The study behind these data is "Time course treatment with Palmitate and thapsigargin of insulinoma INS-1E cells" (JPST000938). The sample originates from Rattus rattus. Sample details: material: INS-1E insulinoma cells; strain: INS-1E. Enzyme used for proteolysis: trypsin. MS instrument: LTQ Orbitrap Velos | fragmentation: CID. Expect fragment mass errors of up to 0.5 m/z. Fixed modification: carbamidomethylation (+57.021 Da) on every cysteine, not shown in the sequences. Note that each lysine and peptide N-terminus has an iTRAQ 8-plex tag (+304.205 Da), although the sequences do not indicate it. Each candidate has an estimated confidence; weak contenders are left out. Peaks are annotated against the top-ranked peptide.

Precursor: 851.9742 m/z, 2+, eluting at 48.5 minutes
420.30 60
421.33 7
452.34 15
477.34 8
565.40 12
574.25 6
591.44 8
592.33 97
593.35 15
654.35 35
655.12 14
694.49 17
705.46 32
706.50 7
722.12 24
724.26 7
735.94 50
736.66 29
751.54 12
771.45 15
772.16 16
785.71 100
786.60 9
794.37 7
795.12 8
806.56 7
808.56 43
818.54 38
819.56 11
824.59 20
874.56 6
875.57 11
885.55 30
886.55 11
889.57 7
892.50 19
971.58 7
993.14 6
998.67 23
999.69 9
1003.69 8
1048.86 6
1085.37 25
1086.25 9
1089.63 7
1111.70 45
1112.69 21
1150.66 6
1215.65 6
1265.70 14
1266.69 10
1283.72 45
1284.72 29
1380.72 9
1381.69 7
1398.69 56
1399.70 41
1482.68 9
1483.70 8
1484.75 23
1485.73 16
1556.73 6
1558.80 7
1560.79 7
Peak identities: y5 (885.55), y6 (998.67), y7 (1111.70), y9 (1283.72), b1 (420.30), b2 (477.34), b3 (592.33), b4 (705.46), b5 (818.54), b6 (875.57), b7^2 (654.35), b8^2 (735.94), b9^2 (785.71), y9-18 (1265.70), b3-18 (574.25), b1+i (421.33), b3+i (593.35), b4+i (706.50), b5+i (819.56), y5+i (886.55), y6+i (999.69), y7+i (1112.69), y9+i (1284.72)
Top candidate: DGDILGKYVD (confidence 99%)
PTMs: only the fixed ones; Molecular formula: C62[13C]14H123N17[15N]2O24; Monoisotopic mass: 1701.9399 Da; Intensity explained: 55%; Backbone bonds with an ion: 9 of 9; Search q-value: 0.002; Protein: 10 kDa heat shock protein, mitochondrial (Hspe1, P26772); Location: 93-102; Residues whose order the peaks leave open: none